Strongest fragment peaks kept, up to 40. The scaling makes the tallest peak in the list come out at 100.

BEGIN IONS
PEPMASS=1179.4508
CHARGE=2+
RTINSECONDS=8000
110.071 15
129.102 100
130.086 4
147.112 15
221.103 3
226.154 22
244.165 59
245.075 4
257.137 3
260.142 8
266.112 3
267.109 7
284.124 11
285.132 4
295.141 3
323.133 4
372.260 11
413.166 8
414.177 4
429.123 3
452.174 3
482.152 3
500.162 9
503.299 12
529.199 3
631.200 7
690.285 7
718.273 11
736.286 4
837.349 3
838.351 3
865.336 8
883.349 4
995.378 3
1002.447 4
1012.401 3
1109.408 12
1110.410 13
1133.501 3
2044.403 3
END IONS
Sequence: EGPGEEHFEDMAS[Phospho]DEDMKPK (0.99)
Chemical formula: C94H141N24O41PS2; Share of listed intensity explained: 87%; Bonds covered: 8 of 19; Measured neutral mass: 2356.887 Da; Order not fixed by the main ion series: E1-P3, G4-H7, D10-D16
Ions assigned:
y1 147.112
y2 244.165
y3 372.260
y4 503.299
b3 284.124
b7 736.286
b8 883.349
b9 1012.401
y1-H2O 129.102
y1-NH3 130.086
y2-H2O 226.154
y9-H3PO4 1002.447
y10-H3PO4 1133.501
b3-H2O 266.112
b4-H2O 323.133
b5-H2O 452.174
b7-H2O 718.273
b10-H2O 1109.408
internal ED 245.075
internal HF-CO 257.137
internal MK 260.142
internal EH 267.109
internal HF 285.132
internal PGEE 413.166
internal EHF 414.177
internal HFED 529.199
imm H 110.071
b10-H2O iso1 1110.410

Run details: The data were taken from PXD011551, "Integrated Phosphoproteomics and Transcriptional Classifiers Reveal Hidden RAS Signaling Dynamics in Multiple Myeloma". Origin (species): Homo sapiens. Sample conditions: health: multiple myeloma; strain: MM.1S; extract: phosphopeptide enrichment (Fe3+-IMAC). Proteins were digested with trypsin. Run on Q Exactive Plus, fragmented with HCD.